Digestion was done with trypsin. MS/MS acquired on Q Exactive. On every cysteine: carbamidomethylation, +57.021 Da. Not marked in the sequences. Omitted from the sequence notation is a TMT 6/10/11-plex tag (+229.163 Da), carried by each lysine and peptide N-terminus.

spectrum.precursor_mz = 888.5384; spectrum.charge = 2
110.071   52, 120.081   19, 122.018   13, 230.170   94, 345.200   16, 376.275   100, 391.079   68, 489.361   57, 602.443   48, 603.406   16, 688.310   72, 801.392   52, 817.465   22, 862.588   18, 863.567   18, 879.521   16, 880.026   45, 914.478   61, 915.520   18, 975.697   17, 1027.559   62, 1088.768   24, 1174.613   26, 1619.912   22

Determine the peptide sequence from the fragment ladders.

The neutral mass is 1775.062 Da for the 2+ precursor at m/z 888.5384.

y ions: C-terminus first, starting mass water plus a proton (19.018):
y1 376.275: +357.257 = K(+229.16)
y2 489.361: +113.086 = L/I
y3 602.443: +113.082 = L/I
y5 862.588: +260.145 = possibly F + L/I
y7 1088.768: +226.180 = a mass that would fit L/I + L/I
Subtracting the last y ion from MH+: 687.30 = an unresolved gap

b series, read from the N-terminus, beginning at a proton (1.007):
b1 345.200: +344.193 = D with the terminal +229.16
b? 688.310: +343.110 = an unresolved gap
b? 801.392: +113.082 = L/I
b? 914.478: +113.086 = L/I
b? 1027.559: +113.081 = L/I
b? 1174.613: +147.054 = F
Remainder from the last b ion to MH+ minus water: 583.45 = an unresolved gap

Sequence with mass gaps: D[gap 343.110]LLLFLLK. I and L are not distinguished.

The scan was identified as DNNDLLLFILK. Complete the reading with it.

The gap of 343.110 is NND, calculated 343.113.
The whole peptide comes to 1775.060 Da, against 1775.062 measured.

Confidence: 0.99
Fragment matches:
Imm-F 120.081
intact tag 230.170
b1 345.200
y1 376.275
y2 489.361
y3 602.443
b4 688.310
b5 801.392
y5 862.588
parent-H2O^2 879.521
parent-NH3^2 880.026
b6 914.478
b7 1027.559
y7 1088.768
b8 1174.613